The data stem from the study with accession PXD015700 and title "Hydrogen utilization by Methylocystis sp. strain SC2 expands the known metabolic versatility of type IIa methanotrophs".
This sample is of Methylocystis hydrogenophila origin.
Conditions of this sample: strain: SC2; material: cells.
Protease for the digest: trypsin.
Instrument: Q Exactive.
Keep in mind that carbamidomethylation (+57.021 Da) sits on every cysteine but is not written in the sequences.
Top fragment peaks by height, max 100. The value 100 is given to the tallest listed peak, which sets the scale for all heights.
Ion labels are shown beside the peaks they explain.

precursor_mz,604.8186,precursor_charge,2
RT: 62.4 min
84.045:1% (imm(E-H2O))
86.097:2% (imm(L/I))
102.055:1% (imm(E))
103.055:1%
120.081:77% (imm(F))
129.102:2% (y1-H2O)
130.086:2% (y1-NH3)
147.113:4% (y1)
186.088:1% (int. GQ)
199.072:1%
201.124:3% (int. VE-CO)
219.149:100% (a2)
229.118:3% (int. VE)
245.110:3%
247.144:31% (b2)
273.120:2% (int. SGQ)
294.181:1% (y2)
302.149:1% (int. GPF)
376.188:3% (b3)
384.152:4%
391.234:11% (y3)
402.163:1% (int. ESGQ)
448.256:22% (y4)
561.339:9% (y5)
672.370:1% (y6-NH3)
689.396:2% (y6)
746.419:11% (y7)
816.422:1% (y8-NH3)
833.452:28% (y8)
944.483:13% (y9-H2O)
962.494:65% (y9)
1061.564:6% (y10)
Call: FVESGQLGPFK
Estimated probability: 99%
Modified residues: none; Precursor mass error: -0.9 ppm; Bond coverage: 10 of 10; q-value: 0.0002; Observed mass: 1207.623 Da